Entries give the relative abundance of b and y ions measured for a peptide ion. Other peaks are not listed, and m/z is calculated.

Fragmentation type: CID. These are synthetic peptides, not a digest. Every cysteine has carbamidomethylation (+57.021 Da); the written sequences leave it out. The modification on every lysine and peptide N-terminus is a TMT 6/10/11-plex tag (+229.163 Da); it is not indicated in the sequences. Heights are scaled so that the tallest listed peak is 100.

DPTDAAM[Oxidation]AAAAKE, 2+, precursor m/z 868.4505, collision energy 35
345.20 [41] (b_1);
442.25 [6] (b_2);
505.32 [10] (y_2);
543.30 [2] (b_3);
576.36 [14] (y_3);
597.31 [6] (y_10^2);
647.39 [16] (y_4);
658.32 [100] (b_4);
696.36 [8] (y_12^2);
718.43 [14] (y_5);
729.36 [10] (b_5);
789.47 [16] (y_6);
794.92 [20] (b_12^2);
800.40 [14] (b_6);
936.50 [6] (y_7);
947.43 [4] (b_7);
1007.54 [6] (y_8);
1018.47 [4] (b_8);
1078.58 [41] (y_9);
1089.51 [6] (b_9);
1160.55 [6] (b_10);
1193.60 [2] (y_10);
1231.58 [4] (b_11);
1391.70 [22] (y_12)

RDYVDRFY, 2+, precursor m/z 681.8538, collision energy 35
329.15 [4] (y_2);
382.22 [2] (b_4^2);
386.27 [15] (b_1);
431.71 [1] (y_6^2);
439.73 [22] (b_5^2);
485.25 [100] (y_3);
489.22 [3] (y_7^2);
501.30 [33] (b_2);
517.78 [49] (b_6^2);
591.32 [80] (b_7^2);
600.28 [98] (y_4);
664.36 [37] (b_3);
699.35 [6] (y_5);
763.43 [4] (b_4);
862.41 [56] (y_6);
878.46 [96] (b_5);
977.44 [26] (y_7)

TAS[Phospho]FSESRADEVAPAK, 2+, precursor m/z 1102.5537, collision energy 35
376.28 [7] (y_1);
402.26 [100] (b_2);
447.31 [31] (y_2);
544.37 [17] (y_3);
615.40 [9] (y_4);
623.79 [2] (b_9^2);
636.86 [15] (y_10^2);
681.30 [1] (b_10^2);
701.38 [4] (y_11^2);
714.47 [9] (y_5);
716.32 [1] (b_4);
745.82 [3] (b_11^2);
803.35 [3] (b_5);
843.51 [24] (y_6);
901.93 [1] (y_14^2);
914.92 [19] (b_15^2);
932.40 [5] (b_6);
937.45 [13] (y_15^2);
958.54 [4] (y_7);
1019.43 [3] (b_7);
1029.58 [8] (y_8);
1175.53 [3] (b_8);
1185.68 [2] (y_9);
1272.71 [9] (y_10);
1361.59 [14] (b_10);
1401.75 [1] (y_11);
1488.79 [2] (y_12);
1490.64 [4] (b_11);
1589.70 [3] (b_12);
1635.85 [3] (y_13);
1660.74 [12] (b_13)

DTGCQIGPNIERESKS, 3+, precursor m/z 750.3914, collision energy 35
345.20 [28] (b_1);
418.25 [34] (y_5^2);
446.24 [7] (b_2);
463.31 [9] (y_2);
482.77 [3] (y_6^2);
503.27 [9] (b_3);
539.31 [3] (y_7^2);
550.34 [21] (y_3);
596.33 [3] (y_8^2);
644.86 [21] (y_9^2);
663.30 [16] (b_4);
673.37 [40] (y_10^2);
679.38 [19] (y_4);
729.91 [62] (y_11^2);
785.90 [14] (b_12^2);
791.36 [38] (b_5);
793.94 [9] (y_12^2);
835.48 [5] (y_5);
850.42 [17] (b_13^2);
873.95 [10] (y_13^2);
893.93 [7] (b_14^2);
902.46 [34] (y_14^2);
904.44 [43] (b_6);
952.99 [100] (y_15^2);
961.46 [26] (b_7);
964.53 [3] (y_6);
1077.61 [2] (y_7);
1172.56 [7] (b_9);
1191.65 [2] (y_8);
1285.64 [3] (b_10);
1288.71 [3] (y_9);
1345.73 [9] (y_10);
1414.68 [9] (b_11)

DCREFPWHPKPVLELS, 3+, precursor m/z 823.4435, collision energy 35
345.20 [21] (b_1);
395.69 [7] (b_4^2);
469.22 [5] (b_5^2);
517.75 [7] (b_6^2);
556.35 [2] (y_8^2);
610.79 [17] (b_7^2);
624.88 [5] (y_9^2);
657.38 [19] (y_6);
661.33 [29] (b_3);
679.32 [100] (b_8^2);
717.92 [5] (y_10^2);
727.85 [7] (b_9^2);
766.45 [10] (y_11^2);
790.37 [19] (b_4);
839.98 [5] (y_12^2);
904.50 [2] (y_13^2);
906.47 [36] (b_10^2);
937.44 [12] (b_5);
955.00 [5] (b_11^2);
982.55 [5] (y_14^2);
1004.54 [7] (b_12^2);
1014.64 [12] (y_7);
1034.49 [5] (b_6);
1061.08 [5] (b_13^2);
1062.57 [52] (y_15^2);
1111.69 [74] (y_8);
1125.60 [19] (b_14^2);
1220.57 [17] (b_7);
1248.75 [5] (y_9);
1357.63 [14] (b_8);
1531.88 [2] (y_11)

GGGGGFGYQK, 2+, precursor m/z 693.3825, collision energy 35
287.19 [23] (b_1);
344.21 [19] (b_2);
376.28 [88] (y_1);
401.23 [26] (b_3);
458.26 [27] (b_4);
464.76 [2] (y_6^2);
493.27 [4] (y_7^2);
504.33 [53] (y_2);
515.28 [34] (b_5);
521.78 [4] (y_8^2);
550.29 [2] (y_9^2);
662.35 [95] (b_6);
667.40 [40] (y_3);
719.37 [30] (b_7);
724.42 [76] (y_4);
871.49 [33] (y_5);
882.43 [65] (b_8);
928.51 [41] (y_6);
985.53 [21] (y_7);
1010.49 [100] (b_9);
1042.55 [35] (y_8);
1099.57 [39] (y_9)